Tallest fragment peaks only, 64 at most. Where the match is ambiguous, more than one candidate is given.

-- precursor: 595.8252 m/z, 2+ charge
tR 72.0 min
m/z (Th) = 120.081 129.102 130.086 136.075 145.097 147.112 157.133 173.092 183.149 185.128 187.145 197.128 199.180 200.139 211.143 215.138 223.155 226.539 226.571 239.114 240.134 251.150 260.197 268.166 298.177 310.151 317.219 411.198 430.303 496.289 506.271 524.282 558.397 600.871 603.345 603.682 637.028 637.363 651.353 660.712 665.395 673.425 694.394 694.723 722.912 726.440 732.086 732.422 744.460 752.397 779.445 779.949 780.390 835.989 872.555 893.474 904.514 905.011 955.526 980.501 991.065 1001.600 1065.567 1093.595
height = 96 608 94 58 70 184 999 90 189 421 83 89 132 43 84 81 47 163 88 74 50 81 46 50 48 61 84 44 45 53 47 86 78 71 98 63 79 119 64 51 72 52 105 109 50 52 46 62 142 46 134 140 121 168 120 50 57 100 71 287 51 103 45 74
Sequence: PLSIEEYIAR (0.75); something else (0.25)
Observed mass: 1189.636 Da
Fragment ions:
651.353 → y5
780.390 → y6
893.474 → y7
980.501 → y8
1093.595 → y9
211.143 → b2
298.177 → b3
183.149 → a2
136.075 → Y immonium

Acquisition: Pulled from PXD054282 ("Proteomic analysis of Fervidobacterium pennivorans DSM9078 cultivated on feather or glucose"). The sample is from Fervidobacterium pennivorans DSM 9078. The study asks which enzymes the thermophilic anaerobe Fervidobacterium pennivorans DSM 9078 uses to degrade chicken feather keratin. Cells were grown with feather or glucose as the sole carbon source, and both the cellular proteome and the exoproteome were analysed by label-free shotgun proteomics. Sample details: strain: DSM 9078; genome: CP003260. Proteins were digested with trypsin. Spectra from Orbitrap Exploris 480.